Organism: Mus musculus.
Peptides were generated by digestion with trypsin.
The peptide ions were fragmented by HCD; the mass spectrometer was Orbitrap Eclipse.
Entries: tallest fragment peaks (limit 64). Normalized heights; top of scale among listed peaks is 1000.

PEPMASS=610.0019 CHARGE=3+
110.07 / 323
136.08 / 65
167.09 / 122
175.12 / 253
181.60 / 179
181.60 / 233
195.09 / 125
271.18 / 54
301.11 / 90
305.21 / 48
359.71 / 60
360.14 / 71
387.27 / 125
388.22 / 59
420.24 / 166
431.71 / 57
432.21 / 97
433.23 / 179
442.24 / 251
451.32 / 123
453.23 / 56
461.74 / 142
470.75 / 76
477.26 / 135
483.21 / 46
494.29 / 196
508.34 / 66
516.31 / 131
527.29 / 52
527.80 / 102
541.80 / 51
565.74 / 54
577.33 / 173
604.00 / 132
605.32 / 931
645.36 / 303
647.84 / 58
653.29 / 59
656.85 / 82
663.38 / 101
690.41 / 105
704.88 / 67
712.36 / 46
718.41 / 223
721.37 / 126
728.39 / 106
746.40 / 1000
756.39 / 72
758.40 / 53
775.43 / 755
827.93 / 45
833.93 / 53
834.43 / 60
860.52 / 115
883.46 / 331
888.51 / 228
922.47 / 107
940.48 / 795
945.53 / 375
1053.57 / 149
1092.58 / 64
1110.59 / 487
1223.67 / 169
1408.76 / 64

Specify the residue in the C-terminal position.
Arginine, R.

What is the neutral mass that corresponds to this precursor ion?
1826.984 Da [(m/z − 1.00728) × 3].

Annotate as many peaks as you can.
mz,ion
175.12,y1 +R
387.27,y3 +VL
516.31,y4 +E
645.36,y5 +E
746.40,y6 +T
883.46,y7 +H
442.24,y7 2+
940.48,y8 +G
470.75,y8 2+
1053.57,y9 +L
527.29,y9 2+
1110.59,y10 +G
1223.67,y11 +L
1408.76,y13 +GQ
704.88,y13 2+
420.24,b1 +(tmtpro)-D
477.26,b2 +G
605.32,b3 +Q
718.41,b4 +L
775.43,b5 +G
888.51,b6 +L
945.53,b7 +G
541.80,b8 2+ +H
656.85,b10 2+ +TE
721.37,b11 2+ +E
271.18,y2-NH3
728.39,y6-H2O
433.23,y7-H2O 2+
922.47,y8-H2O
461.74,y8-H2O 2+
1092.58,y10-H2O
758.40,b5-NH3
647.84,b10-H2O 2+
712.36,b11-H2O 2+
577.33,a3
690.41,a4
860.52,a6
604.00,precursor-H2O 3+
167.09,internal-GH-CO
195.09,internal-GH
360.14,internal-TEE
110.07,H immonium
305.21,intact tag

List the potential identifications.
(tmtpro)-DGQLGLGHTEEVLR
Probability correct: 0.99

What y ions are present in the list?
y1, y3, y4, y5, y6, y7, y8, y9, y10, y11 and y13.